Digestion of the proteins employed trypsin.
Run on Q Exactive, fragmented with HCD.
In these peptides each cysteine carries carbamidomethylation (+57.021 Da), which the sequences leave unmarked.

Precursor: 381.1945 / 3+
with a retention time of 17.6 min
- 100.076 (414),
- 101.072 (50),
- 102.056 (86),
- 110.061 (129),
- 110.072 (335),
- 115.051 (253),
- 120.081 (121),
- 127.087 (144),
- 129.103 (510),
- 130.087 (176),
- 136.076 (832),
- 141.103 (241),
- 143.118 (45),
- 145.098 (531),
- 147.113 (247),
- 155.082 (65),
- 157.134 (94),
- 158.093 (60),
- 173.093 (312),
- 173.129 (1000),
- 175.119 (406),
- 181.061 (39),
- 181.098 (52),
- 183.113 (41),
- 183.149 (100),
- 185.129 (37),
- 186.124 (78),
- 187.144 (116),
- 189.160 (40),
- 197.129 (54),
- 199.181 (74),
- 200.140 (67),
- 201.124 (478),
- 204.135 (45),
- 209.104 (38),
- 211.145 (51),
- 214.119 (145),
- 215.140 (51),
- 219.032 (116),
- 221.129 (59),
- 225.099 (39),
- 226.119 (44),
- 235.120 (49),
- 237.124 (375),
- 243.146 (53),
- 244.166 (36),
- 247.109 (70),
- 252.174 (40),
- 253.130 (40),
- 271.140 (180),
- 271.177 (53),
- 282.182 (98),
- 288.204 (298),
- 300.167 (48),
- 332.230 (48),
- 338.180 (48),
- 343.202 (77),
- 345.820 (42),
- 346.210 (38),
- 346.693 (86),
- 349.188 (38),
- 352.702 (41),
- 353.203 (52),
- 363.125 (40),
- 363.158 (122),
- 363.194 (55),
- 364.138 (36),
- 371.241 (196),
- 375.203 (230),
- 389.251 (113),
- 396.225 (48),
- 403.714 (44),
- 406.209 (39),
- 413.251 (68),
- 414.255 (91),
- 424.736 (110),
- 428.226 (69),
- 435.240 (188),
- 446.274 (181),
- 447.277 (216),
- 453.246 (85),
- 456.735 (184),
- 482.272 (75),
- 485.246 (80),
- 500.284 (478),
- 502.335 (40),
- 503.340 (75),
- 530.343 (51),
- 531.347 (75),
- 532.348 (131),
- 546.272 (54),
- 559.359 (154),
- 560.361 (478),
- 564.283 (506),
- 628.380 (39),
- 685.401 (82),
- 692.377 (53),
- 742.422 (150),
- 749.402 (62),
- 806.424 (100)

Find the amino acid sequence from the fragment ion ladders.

Precursor m/z 381.1945 at 3+ works out to 1140.562 Da neutral mass.

We read the y series from the C-terminus, starting from water plus a proton (19.018):
y1 175.119: +156.101 = R
y2 288.204: +113.085 = L/I
y3 435.240: +147.036 = M(+15.99)
y4 564.283: +129.043 = E
y ion 806.424: +242.141 = a gap that fits E + L/I, or K + N (order open)
Mass difference, last y ion to MH+: 335.14 = a stretch that the mass alone does not identify

That gives [gap 335.14][gap 242.141]EM(ox)LR; these steps do not settle the rest. Any L could be I.

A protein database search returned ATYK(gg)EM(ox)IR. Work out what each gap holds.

ATY weighs 335.148, for the gap of 335.14.
K(gg) weighs 242.138, for the gap of 242.141.
The whole peptide comes to 1140.560 Da, against 1140.562 measured.

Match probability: 0.99
Annotated peaks:
* 102.056 = imm. E
* 136.076 = imm. Y
* 145.098 = a_2
* 155.082 = b_2-H2O
* 158.093 = y_1-NH3
* 173.093 = b_2
* 175.119 = y_1
* 271.177 = y_2-NH3
* 288.204 = y_2
* 371.241 = y_3-CH4SO
* 403.714 = y_5++
* 435.240 = y_3
* 453.246 = y_6-CH4SO++
* 485.246 = y_6++
* 500.284 = y_4-CH4SO
* 546.272 = y_4-H2O
* 564.283 = y_4
* 742.422 = y_5-CH4SO
* 806.424 = y_5